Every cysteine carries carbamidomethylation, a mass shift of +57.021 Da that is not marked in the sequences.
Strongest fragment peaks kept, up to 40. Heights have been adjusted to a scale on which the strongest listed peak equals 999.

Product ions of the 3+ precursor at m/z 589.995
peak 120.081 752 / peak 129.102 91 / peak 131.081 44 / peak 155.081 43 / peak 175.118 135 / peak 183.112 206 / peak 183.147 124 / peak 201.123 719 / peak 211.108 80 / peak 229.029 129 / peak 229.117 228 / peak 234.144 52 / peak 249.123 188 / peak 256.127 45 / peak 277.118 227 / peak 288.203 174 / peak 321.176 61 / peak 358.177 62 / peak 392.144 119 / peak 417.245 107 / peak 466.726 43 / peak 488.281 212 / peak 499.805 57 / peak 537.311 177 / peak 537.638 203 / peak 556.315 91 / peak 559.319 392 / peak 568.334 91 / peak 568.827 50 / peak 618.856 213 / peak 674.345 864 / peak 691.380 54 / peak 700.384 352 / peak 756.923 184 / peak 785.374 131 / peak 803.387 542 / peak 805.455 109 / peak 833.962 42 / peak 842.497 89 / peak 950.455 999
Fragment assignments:
y2: 234.144
y3: 321.176
y8: 842.497
y9++: 499.805
y10++: 568.334
y11++: 618.856
y12++: 700.384
y13++: 756.923
y14++: 805.455
y15++: 833.962
y15+++: 556.315
b3: 256.127
y1-H2O: 129.102
y10-H2O++: 559.319
y12-H2O++: 691.380
a2: 131.081
Proposed peptide: TGPLYTHRPPITISSK
Confidence: very strong
Mods: none | Theoretical neutral mass: 1766.9679 Da | Explained intensity: 23% | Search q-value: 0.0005 | Protein: Neurofilament medium polypeptide (NEFM, P07197) | Location: 420-435 | Neutral mass: 1766.963 Da

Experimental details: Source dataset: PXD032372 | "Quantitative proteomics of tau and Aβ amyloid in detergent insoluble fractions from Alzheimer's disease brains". This sample is of Homo sapiens origin. Sample conditions: material: frontal cortex; clinical group: Alzheimer's disease. Digested with trypsin. Tandem mass spectra were obtained on Orbitrap Eclipse by means of HCD fragmentation.